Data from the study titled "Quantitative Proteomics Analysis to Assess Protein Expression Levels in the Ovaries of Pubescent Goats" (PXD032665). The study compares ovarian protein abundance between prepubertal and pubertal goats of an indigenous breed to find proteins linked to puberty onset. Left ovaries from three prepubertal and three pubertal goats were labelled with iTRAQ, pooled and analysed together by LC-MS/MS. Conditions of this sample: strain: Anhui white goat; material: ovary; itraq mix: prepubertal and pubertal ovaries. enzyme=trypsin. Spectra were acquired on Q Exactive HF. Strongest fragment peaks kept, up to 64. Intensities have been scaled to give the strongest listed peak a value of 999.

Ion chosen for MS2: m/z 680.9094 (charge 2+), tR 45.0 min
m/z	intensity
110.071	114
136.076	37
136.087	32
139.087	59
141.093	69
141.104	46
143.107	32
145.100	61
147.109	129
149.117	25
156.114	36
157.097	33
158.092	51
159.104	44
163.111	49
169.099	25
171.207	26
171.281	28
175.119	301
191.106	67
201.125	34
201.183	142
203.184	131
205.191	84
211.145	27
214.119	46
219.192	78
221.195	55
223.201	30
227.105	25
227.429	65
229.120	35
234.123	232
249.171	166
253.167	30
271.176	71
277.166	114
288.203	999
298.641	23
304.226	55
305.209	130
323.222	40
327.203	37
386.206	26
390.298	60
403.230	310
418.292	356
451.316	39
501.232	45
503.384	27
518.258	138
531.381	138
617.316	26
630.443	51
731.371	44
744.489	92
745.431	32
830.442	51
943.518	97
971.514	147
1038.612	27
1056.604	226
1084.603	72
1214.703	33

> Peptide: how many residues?
A total of 9 residues.

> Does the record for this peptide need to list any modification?
Yes, list an iTRAQ 8-plex tag on the N-terminus and deamidation on N6.

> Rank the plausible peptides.
1. (itraq8)-LIVNVN(deam)DLR: confident, 99%

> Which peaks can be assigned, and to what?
{"158.092": "y1-NH3+", "175.119": "y1+", "201.125": "DL-CO internal", "214.119": "VN internal", "229.120": "DL internal", "271.176": "y2-NH3+", "288.203": "y2+", "327.203": "IVN internal", "386.206": "y3-NH3+", "390.298": "a1+", "403.230": "y3+", "418.292": "b1+", "501.232": "y4-NH3+", "503.384": "a2+", "518.258": "y4+", "531.381": "b2+", "617.316": "y5+", "630.443": "b3+", "731.371": "y6+", "744.489": "b4+", "830.442": "y7+", "943.518": "y8+", "1056.604": "b7-NH3+"}

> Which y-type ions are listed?
y1, y2, y3, y4, y5, y6, y7 and y8.

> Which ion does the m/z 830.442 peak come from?
m/z 830.442, ion y7+, the last 7 residues (VNVNDLR), charge 1+.